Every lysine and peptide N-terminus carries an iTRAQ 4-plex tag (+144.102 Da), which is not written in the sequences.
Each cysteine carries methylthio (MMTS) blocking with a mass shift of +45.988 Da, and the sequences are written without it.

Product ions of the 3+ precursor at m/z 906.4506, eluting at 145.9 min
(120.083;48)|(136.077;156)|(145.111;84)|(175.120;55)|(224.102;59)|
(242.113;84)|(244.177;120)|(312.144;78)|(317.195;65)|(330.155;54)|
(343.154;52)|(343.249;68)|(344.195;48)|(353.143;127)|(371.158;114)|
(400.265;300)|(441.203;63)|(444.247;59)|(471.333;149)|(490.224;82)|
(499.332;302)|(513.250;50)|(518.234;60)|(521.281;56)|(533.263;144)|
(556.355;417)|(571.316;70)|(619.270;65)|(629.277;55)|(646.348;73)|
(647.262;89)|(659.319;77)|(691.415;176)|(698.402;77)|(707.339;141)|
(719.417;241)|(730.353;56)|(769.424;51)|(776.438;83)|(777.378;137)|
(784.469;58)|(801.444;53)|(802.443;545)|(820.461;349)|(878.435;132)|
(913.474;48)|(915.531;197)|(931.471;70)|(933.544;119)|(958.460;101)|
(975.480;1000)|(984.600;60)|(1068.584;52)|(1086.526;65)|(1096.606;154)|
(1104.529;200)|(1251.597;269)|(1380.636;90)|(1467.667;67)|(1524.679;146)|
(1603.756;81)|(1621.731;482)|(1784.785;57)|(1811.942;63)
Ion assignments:
175.120 y1
317.195 y3
533.263 y5
646.348 y6
777.378 y7
878.435 y8
975.480 y9
1104.529 y10
1251.597 y11
1380.636 y12
1467.667 y13
1524.679 y14
1621.731 y15
1784.785 y16
244.177 b1
343.249 b2
400.265 b3
499.332 b4
556.355 b5
719.417 b6
820.461 b7
933.544 b8
1096.606 b9
958.460 y9-17
1086.526 y10-18
802.443 b7-18
915.531 b8-18
224.102 int PGS-18
242.113 int PGS
647.262 int PGSEFE
136.077 immonium Y
Candidates, best first:
- VVGVGYTIYPGSEFEPTMLSEAAR | 0.99
Chemical formula: C120[13C]3H189N28[15N]O38S; Calculated mass: 2716.3540 Da; Precursor mass error: -8.8 ppm; Share of listed intensity explained: 72%; Backbone bonds with an ion: 21 of 23; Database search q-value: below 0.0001

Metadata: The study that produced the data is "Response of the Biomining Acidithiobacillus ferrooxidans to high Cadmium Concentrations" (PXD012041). The sample was obtained from Acidithiobacillus ferrooxidans ATCC 53993. Sample details: strain: ATCC 53993; material: cells; itraq mix: control (114), adapted to 100 mM CdSO4 (115), 60 min shock in 75 mM CdSO4 (116). The sample was digested using trypsin. Spectra were acquired on TripleTOF 5600.